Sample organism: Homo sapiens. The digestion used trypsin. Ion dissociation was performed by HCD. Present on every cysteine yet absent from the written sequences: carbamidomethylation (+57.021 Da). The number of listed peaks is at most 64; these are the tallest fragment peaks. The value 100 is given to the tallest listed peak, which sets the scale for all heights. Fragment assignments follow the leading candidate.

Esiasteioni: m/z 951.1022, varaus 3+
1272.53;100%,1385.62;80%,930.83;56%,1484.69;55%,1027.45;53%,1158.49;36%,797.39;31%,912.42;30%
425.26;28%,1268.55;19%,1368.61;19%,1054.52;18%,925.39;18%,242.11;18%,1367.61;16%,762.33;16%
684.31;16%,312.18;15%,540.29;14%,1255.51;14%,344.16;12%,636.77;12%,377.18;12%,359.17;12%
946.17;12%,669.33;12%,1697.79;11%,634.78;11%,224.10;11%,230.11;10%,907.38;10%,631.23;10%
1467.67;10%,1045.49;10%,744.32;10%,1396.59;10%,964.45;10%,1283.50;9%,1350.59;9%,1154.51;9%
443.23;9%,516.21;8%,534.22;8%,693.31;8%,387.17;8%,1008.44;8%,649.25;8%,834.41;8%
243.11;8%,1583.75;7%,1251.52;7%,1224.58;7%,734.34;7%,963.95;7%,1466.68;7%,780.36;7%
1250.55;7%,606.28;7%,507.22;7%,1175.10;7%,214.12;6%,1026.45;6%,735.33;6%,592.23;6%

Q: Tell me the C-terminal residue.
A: Residue: arginine (R).

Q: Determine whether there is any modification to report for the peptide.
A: None.

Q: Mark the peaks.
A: a3 214.12, b3-H2O 224.10, int. TQ 230.11, b3 242.11, int. QN 243.11, y2 312.18, int. TQN 344.16, b4-H2O 387.17, y3 425.26, int. TQNV 443.23, int. YTQN 507.22, b5-H2O 516.21, b5 534.22, y4 540.29, int. PSYED 592.23, b6-H2O 631.23, y10++ 636.77, b6 649.25, y5 669.33, y11-H2O++ 684.31, y11++ 693.31, a7 734.34, b7-H2O 744.32, b7 762.33, y6-NH3 780.36, y6 797.39, b8-H2O 907.38, y7 912.42, b8 925.39, y16++ 963.95, b9-H2O 1008.44, b9 1026.45, y8 1027.45, y17++ 1045.49, b10 1154.51, y9 1158.49, b11-NH3 1251.52, y10-NH3 1255.51, b11 1268.55, y10 1272.53, b12-NH3 1350.59, b12 1367.61, b12 isotope 1368.61, y11 1385.62, b13 1466.68, y12-NH3 1467.67, y12 1484.69, y13 1583.75, y14 1697.79

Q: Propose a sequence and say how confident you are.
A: GPSYEDLYTQNVVINMDDQEDLHR
Certainty: probable

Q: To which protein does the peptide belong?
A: General transcription factor IIE subunit 1 (GTF2E1, P29083), residues 243 to 266.

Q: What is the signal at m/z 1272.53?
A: mz=1272.53; ion=y10; description=the last 10 residues (NMDDQEDLHR), charge 1+

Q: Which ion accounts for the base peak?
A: The m/z 1272.53 peak is y10, meaning the last 10 residues (NMDDQEDLHR), charge 1+.

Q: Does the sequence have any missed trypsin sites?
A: Missed sites: 0.